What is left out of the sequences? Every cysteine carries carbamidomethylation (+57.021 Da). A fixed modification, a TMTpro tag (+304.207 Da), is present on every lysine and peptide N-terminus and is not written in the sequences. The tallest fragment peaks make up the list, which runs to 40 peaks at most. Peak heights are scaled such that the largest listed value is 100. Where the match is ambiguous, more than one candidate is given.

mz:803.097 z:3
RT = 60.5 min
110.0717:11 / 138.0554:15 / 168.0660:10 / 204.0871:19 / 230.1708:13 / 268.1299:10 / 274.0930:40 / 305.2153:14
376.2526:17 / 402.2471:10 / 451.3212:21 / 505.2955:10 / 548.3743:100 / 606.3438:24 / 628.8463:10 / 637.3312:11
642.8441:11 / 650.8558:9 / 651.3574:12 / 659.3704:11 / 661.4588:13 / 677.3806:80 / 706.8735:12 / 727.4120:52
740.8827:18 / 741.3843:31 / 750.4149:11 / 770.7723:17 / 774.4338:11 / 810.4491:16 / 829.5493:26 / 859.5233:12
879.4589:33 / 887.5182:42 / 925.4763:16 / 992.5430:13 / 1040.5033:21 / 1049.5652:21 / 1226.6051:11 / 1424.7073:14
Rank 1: ACTLELGPHQS(ph)PALPK (confident, 99%)
Modifications: phosphorylation on S11; Bonds covered: 10 of 15; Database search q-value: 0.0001; From protein: FERM, ARHGEF and pleckstrin domain-containing protein 1 (Farp1, F8VPU2); Neutral mass: 2406.269 Da
Matched peaks: y1 +K at 451.32, y2 +P at 548.37, y3 +L at 661.46, y5 +PA at 829.55, b1 +A at 376.25, b3 +CT at 637.33, b4 +L at 750.41, b5 +E at 879.46, b6 +L at 992.54, b7 +G at 1049.57, y14-H3PO4(2+) at 887.52, b11-H3PO4(2+) at 740.88, H immonium at 110.07, intact tag at 305.22, b11-H3PO4(2+)+i at 741.38

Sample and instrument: The sample derives from Mus musculus. The study tests whether chronic continuous hypoxia (11% oxygen) prevents neurodegeneration in a mouse Parkinson's disease model made by intrastriatal injection of alpha-synuclein preformed fibrils, with alpha-synuclein monomer as the control. Substantia nigra proteomes and phosphoproteomes from four groups (monomer or fibril injection, each under normoxia or hypoxia) were quantified by TMTpro multiplexing. Recorded for this sample: strain: C57BL/6J; material: substantia nigra; extract: phosphopeptide enrichment (Fe-NTA); method: TMTpro multiplex, Orbitrap LC-MS/MS; mixed conditions: alpha-synuclein monomer or preformed fibril injection, normoxia (21% oxygen) or hypoxia (11% oxygen). Cleavage enzyme: trypsin. Peptides were fragmented with HCD.